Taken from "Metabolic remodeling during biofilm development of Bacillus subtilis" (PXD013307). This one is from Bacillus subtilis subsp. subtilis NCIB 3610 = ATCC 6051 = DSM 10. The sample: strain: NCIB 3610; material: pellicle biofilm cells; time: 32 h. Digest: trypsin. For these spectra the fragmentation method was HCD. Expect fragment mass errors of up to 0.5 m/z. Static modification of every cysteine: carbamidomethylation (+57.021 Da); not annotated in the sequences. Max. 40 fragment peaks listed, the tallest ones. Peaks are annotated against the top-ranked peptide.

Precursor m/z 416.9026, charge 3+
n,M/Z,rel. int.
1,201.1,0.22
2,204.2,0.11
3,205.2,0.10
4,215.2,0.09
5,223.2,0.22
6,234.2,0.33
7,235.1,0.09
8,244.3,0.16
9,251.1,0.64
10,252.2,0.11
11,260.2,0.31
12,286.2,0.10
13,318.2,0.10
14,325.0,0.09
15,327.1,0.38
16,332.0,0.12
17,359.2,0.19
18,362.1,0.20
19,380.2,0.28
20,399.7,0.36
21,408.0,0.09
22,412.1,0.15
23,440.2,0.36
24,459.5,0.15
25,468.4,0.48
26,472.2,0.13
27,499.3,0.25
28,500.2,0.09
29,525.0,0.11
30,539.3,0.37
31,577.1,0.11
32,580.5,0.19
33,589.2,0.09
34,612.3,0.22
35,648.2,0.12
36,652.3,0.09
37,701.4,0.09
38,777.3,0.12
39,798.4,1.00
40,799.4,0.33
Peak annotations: b2 at 201.1, y2 at 260.2, y3 at 359.2, b7-H2O++ at 380.2, y7++ at 399.7, y8++ at 468.4, y4 at 472.2, y9++ at 525.0, y10++ at 589.2, y6 at 701.4, b7 at 777.3, y7 at 798.4, y7 isotope at 799.4
Best match: AEIHPNDIVIK
Confidence: almost certain, 99%
Mods: none; Calculated mass: 1247.6874 Da; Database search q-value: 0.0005; Source protein: (R,R)-butanediol dehydrogenase (bdhA, O34788); Residues: 273-283; Observed mass: 1247.686 Da